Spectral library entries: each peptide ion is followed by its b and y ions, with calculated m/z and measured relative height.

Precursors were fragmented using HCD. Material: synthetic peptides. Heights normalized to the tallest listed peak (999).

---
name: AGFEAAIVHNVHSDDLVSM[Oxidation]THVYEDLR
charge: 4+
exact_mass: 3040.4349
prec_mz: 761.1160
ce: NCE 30
data:
  - mz: 129.066
    intensity: 20
    label: "b2"
  - mz: 175.119
    intensity: 56
    label: "y1"
  - mz: 276.134
    intensity: 149
    label: "b3"
  - mz: 288.203
    intensity: 999
    label: "y2"
  - mz: 405.177
    intensity: 115
    label: "b4"
  - mz: 466.235
    intensity: 68
    label: "y7^2"
  - mz: 476.214
    intensity: 104
    label: "b5"
  - mz: 516.759
    intensity: 21
    label: "y8^2"
  - mz: 532.273
    intensity: 29
    label: "y4"
  - mz: 547.251
    intensity: 81
    label: "b6"
  - mz: 623.820
    intensity: 26
    label: "b12^2"
  - mz: 633.793
    intensity: 87
    label: "y10^2"
  - mz: 644.963
    intensity: 31
    label: "y16^3"
  - mz: 660.335
    intensity: 73
    label: "b7"
  - mz: 683.327
    intensity: 50
    label: "y11^2"
  - mz: 695.336
    intensity: 217
    label: "y5"
  - mz: 716.000
    intensity: 28
    label: "y18^3"
  - mz: 739.869
    intensity: 49
    label: "y12^2"
  - mz: 761.687
    intensity: 218
    label: "y19^3"
  - mz: 782.363
    intensity: 19
    label: "b15^2"
  - mz: 794.404
    intensity: 178
    label: "y6"
  - mz: 794.710
    intensity: 225
    label: "y20^3"
  - mz: 832.404
    intensity: 184
    label: "y21^3"
  - mz: 856.083
    intensity: 283
    label: "y22^3"
  - mz: 879.762
    intensity: 300
    label: "y23^3"
  - mz: 880.411
    intensity: 163
    label: "b24^3"
  - mz: 898.412
    intensity: 117
    label: "y15^2"
  - mz: 918.754
    intensity: 70
    label: "b25^3"
  - mz: 922.777
    intensity: 117
    label: "y24^3"
  - mz: 931.463
    intensity: 106
    label: "y7"
  - mz: 966.941
    intensity: 121
    label: "y16^2"
  - mz: 1010.505
    intensity: 27
    label: "b10"
  - mz: 1016.476
    intensity: 57
    label: "y17^2"
  - mz: 1032.511
    intensity: 79
    label: "y8"
  - mz: 1073.497
    intensity: 86
    label: "y18^2"
  - mz: 1109.574
    intensity: 31
    label: "b11"
  - mz: 1142.027
    intensity: 66
    label: "y19^2"
  - mz: 1191.561
    intensity: 27
    label: "y20^2"
  - mz: 1266.578
    intensity: 56
    label: "y10"

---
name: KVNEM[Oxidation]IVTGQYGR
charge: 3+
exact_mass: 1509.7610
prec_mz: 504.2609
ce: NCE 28
data:
  - mz: 175.119
    intensity: 19
    label: "y1"
  - mz: 228.171
    intensity: 12
    label: "b2"
  - mz: 232.140
    intensity: 28
    label: "y2"
  - mz: 262.135
    intensity: 11
    label: "y4^2"
  - mz: 290.646
    intensity: 8
    label: "y5^2"
  - mz: 309.649
    intensity: 122
    label: "b5^2"
  - mz: 341.169
    intensity: 62
    label: "y6^2"
  - mz: 342.214
    intensity: 9
    label: "b3"
  - mz: 366.191
    intensity: 23
    label: "b6^2"
  - mz: 390.704
    intensity: 5
    label: "y7^2"
  - mz: 395.204
    intensity: 114
    label: "y3"
  - mz: 415.726
    intensity: 14
    label: "b7^2"
  - mz: 466.250
    intensity: 91
    label: "b8^2"
  - mz: 471.256
    intensity: 42
    label: "b4"
  - mz: 494.760
    intensity: 9
    label: "b9^2"
  - mz: 523.262
    intensity: 82
    label: "y4"
  - mz: 580.284
    intensity: 324
    label: "y5"
  - mz: 618.292
    intensity: 324
    label: "b5"
  - mz: 681.331
    intensity: 999
    label: "y6"
  - mz: 731.376
    intensity: 475
    label: "b6"
  - mz: 780.400
    intensity: 111
    label: "y7"
  - mz: 830.444
    intensity: 96
    label: "b7"
  - mz: 893.484
    intensity: 10
    label: "y8"
  - mz: 931.492
    intensity: 12
    label: "b8"
  - mz: 1116.572
    intensity: 4
    label: "b10"

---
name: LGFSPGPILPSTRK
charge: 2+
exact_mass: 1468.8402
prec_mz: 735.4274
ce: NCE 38
data:
  - mz: 171.113
    intensity: 135
    label: "b2"
  - mz: 303.214
    intensity: 30
    label: "y2"
  - mz: 318.181
    intensity: 101
    label: "b3"
  - mz: 404.262
    intensity: 27
    label: "y3"
  - mz: 405.213
    intensity: 52
    label: "b4"
  - mz: 456.287
    intensity: 78
    label: "y8^2"
  - mz: 484.798
    intensity: 70
    label: "y9^2"
  - mz: 491.294
    intensity: 40
    label: "y4"
  - mz: 502.266
    intensity: 10
    label: "b5"
  - mz: 533.324
    intensity: 129
    label: "y10^2"
  - mz: 576.840
    intensity: 37
    label: "y11^2"
  - mz: 588.346
    intensity: 999
    label: "y5"
  - mz: 656.340
    intensity: 9
    label: "b7"
  - mz: 701.430
    intensity: 381
    label: "y6"
  - mz: 814.515
    intensity: 92
    label: "y7"
  - mz: 911.567
    intensity: 241
    label: "y8"
  - mz: 968.589
    intensity: 339
    label: "y9"
  - mz: 1065.641
    intensity: 621
    label: "y10"
  - mz: 1152.674
    intensity: 80
    label: "y11"